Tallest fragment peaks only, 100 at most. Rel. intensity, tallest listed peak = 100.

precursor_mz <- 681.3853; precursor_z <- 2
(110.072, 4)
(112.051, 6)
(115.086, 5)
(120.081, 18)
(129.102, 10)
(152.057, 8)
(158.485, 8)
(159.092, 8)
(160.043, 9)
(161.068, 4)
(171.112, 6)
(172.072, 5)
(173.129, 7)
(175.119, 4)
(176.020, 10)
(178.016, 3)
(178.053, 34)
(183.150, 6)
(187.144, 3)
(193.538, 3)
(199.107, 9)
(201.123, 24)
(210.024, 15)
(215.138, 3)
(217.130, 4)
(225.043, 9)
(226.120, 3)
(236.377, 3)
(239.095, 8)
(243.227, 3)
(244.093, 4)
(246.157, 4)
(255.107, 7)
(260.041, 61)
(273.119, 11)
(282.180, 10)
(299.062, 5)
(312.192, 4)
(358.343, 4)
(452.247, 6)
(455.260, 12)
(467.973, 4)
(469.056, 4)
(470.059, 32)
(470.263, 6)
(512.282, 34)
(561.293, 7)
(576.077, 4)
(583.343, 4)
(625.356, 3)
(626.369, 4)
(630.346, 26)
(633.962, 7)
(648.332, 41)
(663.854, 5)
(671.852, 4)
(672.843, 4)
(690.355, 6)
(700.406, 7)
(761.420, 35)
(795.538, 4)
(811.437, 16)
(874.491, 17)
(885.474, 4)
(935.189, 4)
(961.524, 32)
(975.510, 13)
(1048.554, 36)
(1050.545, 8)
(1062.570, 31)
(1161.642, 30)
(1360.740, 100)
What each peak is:
648.332 → y7
761.420 → y8
961.524 → y10
1062.570 → y11
1161.642 → y12
201.123 → b2
874.491 → y9
282.180 → b3-H2O
129.102 → y1-H2O
173.129 → a2
561.293 → y6
470.263 → b5-H2O
583.343 → b6-H2O
ID: ISVTSLISASAQGK 99%
Chemical formula: C58H104N16O21; Calculated monoisotopic mass: 1360.7562 Da; Precursor mass error: -0.1 ppm; Explained intensity: 28%; Cleavages seen: 7 of 13; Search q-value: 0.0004; Precursor neutral mass: 1360.756 Da

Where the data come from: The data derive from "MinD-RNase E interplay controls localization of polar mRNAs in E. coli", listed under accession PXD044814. Origin (species): Escherichia coli. Conditions of this sample: strain: chi1488 (minicell-producing); material: minicells (cell poles); extract: anti-GFP pull-down of MS2-GFP-bound RNA, on-bead tryptic digest. Digestion enzyme: trypsin. The instrument in this experiment was Q Exactive Plus. Fragment m/z values are singly charged equivalents where a charge could be assigned, and as recorded otherwise.